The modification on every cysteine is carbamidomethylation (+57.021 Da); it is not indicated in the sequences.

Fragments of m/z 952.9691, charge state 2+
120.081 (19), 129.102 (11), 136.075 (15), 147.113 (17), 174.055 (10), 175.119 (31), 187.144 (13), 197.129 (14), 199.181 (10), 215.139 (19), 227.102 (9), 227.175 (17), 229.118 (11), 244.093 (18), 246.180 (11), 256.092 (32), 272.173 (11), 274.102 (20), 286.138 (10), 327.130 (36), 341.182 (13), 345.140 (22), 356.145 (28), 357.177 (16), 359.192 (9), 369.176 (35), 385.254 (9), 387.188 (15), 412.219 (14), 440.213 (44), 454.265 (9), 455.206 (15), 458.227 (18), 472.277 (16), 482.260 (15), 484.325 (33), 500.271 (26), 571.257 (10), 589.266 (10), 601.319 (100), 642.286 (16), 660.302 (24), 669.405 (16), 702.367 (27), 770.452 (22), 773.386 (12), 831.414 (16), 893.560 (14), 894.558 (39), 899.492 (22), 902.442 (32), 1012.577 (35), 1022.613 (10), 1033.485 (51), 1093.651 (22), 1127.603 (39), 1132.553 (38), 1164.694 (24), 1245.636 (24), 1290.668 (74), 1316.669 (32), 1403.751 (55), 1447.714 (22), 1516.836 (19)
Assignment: N[+0.9840]GATLMALVMAETPEEVK
Reliability: 0.98
Modified residues: deamidation on N1 | Error: -1.8 ppm | Share of listed intensity explained: 42% | Bond coverage: 13 of 17 | Measured neutral mass: 1903.924 Da
Peak labels: 129.10 (y1-18); 147.11 (y1); 244.09 (b3); 246.18 (y2); 327.13 (b4-18); 345.14 (b4); 356.15 (internal PEE); 440.21 (b5-18); 458.23 (b5); 571.26 (b6-18); 589.27 (b6); 601.32 (y5); 642.29 (b7-18); 660.30 (b7); 702.37 (y6); 773.39 (b8); 831.41 (y7); 902.44 (y8); 1033.49 (y9); 1132.55 (y10); 1245.64 (y11); 1316.67 (y12); 1447.71 (y13)

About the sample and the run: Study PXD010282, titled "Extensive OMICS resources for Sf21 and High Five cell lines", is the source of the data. The study covers Spodoptera frugiperda and Trichoplusia ni. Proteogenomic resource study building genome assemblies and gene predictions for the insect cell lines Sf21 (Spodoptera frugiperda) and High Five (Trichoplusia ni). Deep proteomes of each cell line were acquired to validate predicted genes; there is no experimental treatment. Recorded for this sample: strain: Sf21; material: cells; extract: tryptic peptides, high pH reversed-phase prefractionated; method: MaxQuant Andromeda peak list, HCD FTMS. Cleaved with trypsin. Fragments with a clear isotope pattern were recalculated as singly charged ions.